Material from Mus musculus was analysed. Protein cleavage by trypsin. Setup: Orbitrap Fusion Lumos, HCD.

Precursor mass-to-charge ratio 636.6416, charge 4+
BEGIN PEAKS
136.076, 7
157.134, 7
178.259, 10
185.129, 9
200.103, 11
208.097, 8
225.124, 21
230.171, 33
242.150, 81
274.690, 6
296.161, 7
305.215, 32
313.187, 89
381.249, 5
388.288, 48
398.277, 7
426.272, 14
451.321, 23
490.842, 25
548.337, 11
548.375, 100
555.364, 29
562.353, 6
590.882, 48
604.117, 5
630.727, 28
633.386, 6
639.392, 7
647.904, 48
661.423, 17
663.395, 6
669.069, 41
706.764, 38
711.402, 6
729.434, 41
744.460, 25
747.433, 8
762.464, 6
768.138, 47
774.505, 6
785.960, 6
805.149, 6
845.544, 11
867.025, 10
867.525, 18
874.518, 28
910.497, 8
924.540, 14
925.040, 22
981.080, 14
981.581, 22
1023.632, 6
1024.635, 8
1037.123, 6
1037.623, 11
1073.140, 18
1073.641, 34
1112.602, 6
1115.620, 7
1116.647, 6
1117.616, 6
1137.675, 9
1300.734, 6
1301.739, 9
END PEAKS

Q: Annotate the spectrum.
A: y1 +K[+304.2071] (451.321); y2 +P (548.375); y2^2 (274.690); y3^2 +K[+304.2071] (490.842); y4^2 +E (555.364); y5^2 +A (590.882); y6^2 +N (647.904); y7^2 +Y (729.434); y8^3 +K[+304.2071] (630.727); y9^3 +D (669.069); y10^3 +L (706.764); y11^3 +L (744.460); y12^3 +A (768.138); b2 +IQ (242.150); b3 +A (313.187); b4 +L (426.272); y6-NH3^2 (639.392); b2-NH3 (225.124); b3-NH3 (296.161); a4 (398.277); int. AL-CO (157.134); int. AL (185.129); int. QA (200.103); int. DK[+304.2071] (548.337); int. EK[+304.2071] (562.353); int. AEK[+304.2071] (633.386); int. LDK[+304.2071] (661.423); int. DK[+304.2071]Y (711.402); int. NAEK[+304.2071] (747.433); int. LLDK[+304.2071] (774.505); Imm-Y (136.076); intact tag (305.215)

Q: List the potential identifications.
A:
1. IQALLDK[+304.2071]YNAEK[+304.2071]PK[+304.2071] (high)